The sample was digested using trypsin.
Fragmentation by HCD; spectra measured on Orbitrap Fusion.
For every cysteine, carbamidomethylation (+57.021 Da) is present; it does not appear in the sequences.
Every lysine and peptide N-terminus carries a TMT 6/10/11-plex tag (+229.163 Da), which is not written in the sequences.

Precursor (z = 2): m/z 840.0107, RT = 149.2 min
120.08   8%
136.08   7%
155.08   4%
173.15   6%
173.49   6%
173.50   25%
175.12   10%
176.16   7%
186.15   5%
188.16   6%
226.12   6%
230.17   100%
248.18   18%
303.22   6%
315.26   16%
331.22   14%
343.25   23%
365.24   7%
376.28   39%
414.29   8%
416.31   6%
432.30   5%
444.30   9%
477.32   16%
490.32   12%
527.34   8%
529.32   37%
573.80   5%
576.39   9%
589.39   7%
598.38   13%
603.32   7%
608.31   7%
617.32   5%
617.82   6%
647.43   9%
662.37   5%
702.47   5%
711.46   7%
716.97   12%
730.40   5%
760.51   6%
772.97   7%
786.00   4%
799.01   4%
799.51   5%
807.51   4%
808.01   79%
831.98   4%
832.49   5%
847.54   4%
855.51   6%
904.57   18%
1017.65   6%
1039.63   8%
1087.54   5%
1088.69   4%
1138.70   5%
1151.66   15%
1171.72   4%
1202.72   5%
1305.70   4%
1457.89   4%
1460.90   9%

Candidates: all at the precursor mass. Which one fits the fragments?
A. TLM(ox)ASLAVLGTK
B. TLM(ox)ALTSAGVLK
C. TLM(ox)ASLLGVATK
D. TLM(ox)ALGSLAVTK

Result: D, TLM(ox)ALGSLAVTK. The b and y ion matches total 9 for A, 7 for B, 9 for C and 13 for D.

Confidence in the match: 99%
Labelled peaks: y1 (376.28), y2 (477.32), y3 (576.39), y4 (647.43), y5 (760.51), y6 (847.54), y7 (904.57), y8 (1017.65), y9 (1088.69), b1 (331.22), b2 (444.30), b4 (662.37), b6 (832.49), y10-CH4SO (1171.72), b3-CH4SO (527.34), b4-CH4SO (598.38), b5-CH4SO (711.46), b7-CH4SO (855.51), b9-CH4SO (1039.63), b10-CH4SO (1138.70), a1 (303.22), a2 (416.31), p-CH4SO^2 (808.01), tag ion (230.17)